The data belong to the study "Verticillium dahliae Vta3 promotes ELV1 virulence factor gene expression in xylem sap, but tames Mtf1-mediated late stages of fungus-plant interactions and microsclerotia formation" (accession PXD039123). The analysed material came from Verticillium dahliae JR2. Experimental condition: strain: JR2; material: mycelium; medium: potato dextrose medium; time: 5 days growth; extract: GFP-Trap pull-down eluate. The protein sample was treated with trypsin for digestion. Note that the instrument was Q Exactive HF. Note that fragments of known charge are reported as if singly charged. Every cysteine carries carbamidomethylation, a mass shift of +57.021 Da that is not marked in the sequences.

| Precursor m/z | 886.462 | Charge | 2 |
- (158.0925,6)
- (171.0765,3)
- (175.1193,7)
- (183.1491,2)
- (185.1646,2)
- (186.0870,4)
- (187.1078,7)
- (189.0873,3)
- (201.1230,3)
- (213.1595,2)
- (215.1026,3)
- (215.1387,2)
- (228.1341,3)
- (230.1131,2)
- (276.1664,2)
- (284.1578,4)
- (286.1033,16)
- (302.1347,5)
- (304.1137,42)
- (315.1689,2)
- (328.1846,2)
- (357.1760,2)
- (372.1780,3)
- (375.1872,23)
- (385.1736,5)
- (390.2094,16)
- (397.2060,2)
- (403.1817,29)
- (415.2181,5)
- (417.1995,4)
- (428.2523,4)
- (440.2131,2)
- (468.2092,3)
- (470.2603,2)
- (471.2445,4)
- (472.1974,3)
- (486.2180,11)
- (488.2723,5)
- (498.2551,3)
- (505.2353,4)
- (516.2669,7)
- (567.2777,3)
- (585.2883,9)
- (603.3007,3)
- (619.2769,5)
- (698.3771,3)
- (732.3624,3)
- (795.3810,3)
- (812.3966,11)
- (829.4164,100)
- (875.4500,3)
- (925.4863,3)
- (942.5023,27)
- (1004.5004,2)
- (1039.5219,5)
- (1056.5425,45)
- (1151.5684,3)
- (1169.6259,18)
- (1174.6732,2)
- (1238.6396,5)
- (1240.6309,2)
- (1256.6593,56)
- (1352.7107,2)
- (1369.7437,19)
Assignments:
y1 175.12
y2 276.17
y3 390.21
y4 505.24
y5 619.28
y6 732.36
y7 829.42
y8 942.50
y9 1056.54
y10 1169.63
y11 1256.66
y12 1369.74
b2 189.09
b3 304.11
b4 403.18
b5 516.27
b6 603.30
y1-17 158.09
y7-17 812.40
y9-17 1039.52
y11-18 1238.64
y12-17 1352.71
b2-18 171.08
b3-18 286.10
b4-18 385.17
b5-18 498.26
b6-18 585.29
b7-18 698.38
a4 375.19
a5 488.27
int VI-28 185.16
int DV-28 187.11
int IS 201.12
int VI 213.16
int DV 215.10
int LN 228.13
int SDV 302.13
int SLN 315.17
int DVI 328.18
int SDVI 415.22
int ISLN 428.25
int PLND 440.21
Candidate sequences:
1. TSDVISLNLPLNDNTR: very high, 99%
Theoretical neutral mass: 1770.9112 Da
Protein's organism: Verticillium dahliae
Neutral mass: 1770.909 Da